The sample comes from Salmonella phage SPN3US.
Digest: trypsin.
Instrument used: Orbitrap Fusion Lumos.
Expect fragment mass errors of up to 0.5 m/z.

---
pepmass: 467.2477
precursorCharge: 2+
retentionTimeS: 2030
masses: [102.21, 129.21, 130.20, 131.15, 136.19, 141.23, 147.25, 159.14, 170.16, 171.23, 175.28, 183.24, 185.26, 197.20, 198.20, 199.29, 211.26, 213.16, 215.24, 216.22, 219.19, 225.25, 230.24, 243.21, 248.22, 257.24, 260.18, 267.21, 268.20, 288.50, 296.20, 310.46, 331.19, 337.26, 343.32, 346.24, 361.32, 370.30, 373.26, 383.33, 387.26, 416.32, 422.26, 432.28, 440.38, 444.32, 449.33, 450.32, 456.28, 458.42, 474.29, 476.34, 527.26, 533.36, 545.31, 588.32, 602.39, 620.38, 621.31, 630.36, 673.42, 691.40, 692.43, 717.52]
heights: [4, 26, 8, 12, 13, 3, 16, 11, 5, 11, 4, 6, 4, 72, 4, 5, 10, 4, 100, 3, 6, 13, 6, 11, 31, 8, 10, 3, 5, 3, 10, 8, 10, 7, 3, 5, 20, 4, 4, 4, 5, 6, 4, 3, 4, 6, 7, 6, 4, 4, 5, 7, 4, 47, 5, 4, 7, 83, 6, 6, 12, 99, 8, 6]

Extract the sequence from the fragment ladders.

In neutral form, the 2+ precursor at m/z 467.2477 has a mass of 932.481 Da.

y series (read from the C-terminus; start 19.018, water plus a proton):
y1 147.25: +128.23 = K/Q
y2 248.22: +100.97 = T
y3 361.32: +113.10 = L/I
y4 476.34: +115.02 = D
y5 533.36: +57.02 = G
y6 620.38: +87.02 = S
y7 691.40: +71.02 = A
From the final y ion to the whole peptide (MH+): 242.09 = possibly E + L/I, or K/Q + N (order not shown)

These steps get as far as <gap 242.09>ASGDLT(K/Q), leaving the gaps open. Mass does not tell L from I, so L stands for either.

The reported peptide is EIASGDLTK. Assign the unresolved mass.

Gap 242.09 -> EI (242.127)
Whole peptide: calculated 932.481 Da, measured 932.481.

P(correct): 99%
Fragment matches: 147.25 = y1+; 248.22 = y2+; 361.32 = y3+; 476.34 = y4+; 533.36 = y5+; 620.38 = y6+; 691.40 = y7+; 243.21 = b2+; 129.21 = y1-H2O+; 343.32 = y3-H2O+; 602.39 = y6-H2O+; 673.42 = y7-H2O+; 225.25 = b2-H2O+; 296.20 = b3-H2O+; 383.33 = b4-H2O+; 102.21 = a1+; 215.24 = a2+; 373.26 = a4+; 545.31 = a6+; 621.31 = y6+ 13C; 692.43 = y7+ 13C